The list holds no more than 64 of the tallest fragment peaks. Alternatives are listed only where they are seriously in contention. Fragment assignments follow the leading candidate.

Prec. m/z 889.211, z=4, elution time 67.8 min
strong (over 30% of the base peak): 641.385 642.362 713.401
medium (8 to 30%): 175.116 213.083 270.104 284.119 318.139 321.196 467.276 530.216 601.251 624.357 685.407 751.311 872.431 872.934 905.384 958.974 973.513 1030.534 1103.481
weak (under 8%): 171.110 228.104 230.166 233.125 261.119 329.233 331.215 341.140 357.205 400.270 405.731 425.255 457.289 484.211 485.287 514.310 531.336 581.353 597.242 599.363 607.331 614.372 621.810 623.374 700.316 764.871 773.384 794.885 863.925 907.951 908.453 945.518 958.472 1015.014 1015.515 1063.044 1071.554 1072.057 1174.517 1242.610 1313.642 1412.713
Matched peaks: internal-AV = 171.110, y1+ = 175.116, internal-PD = 213.083, cleaved tag = 230.166, internal-PY-CO = 233.125, internal-PY = 261.119, internal-GPD = 270.104, internal-PDA = 284.119, internal-PYG = 318.139, y5++ = 321.196, b1+ = 329.233, y2+ = 331.215, internal-GPDA = 341.140, b2+ = 400.270, b3+ = 457.289, internal-PGRR = 467.276, b4+ = 514.310, internal-PYGPD = 530.216, internal-PGPTED = 597.242, internal-PYGPDA = 601.251, a5+ = 614.372, b5-H2O+ = 624.357, y5+ = 641.385, b5+ = 642.362, a6+ = 685.407, b6+ = 713.401, y15-NH3++ = 764.871, y15++ = 773.384, y17-NH3++ = 863.925, y17++ = 872.431, y17++ 13C = 872.934, y18++ = 907.951, y18++ 13C = 908.453, a8+ = 945.518, y19++ = 958.472, y19++ 13C = 958.974, b8+ = 973.513, y20++ = 1015.014, y20++ 13C = 1015.515, b9+ = 1030.534, y21-NH3++ = 1063.044, y21++ = 1071.554, y21++ 13C = 1072.057, b11+ = 1242.610, b12+ = 1313.642, b13+ = 1412.713
Peptide: (+229.16)-VAGGQAPYGPDAVLLTAPTPGPGPGPTEDPGRRR
Match probability: 0.99
Bond coverage: 19 of 33

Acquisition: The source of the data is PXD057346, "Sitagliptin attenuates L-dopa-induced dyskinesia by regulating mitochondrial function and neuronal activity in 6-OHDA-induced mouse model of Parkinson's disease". The sample was sourced from Mus musculus. Sample conditions: run type: fraction series; material: striatum; mixed conditions: vehicle + L-dopa and sitagliptin + L-dopa; fraction: fraction 03. Protein cleavage by trypsin. Acquisition: HCD on Orbitrap Exploris 240.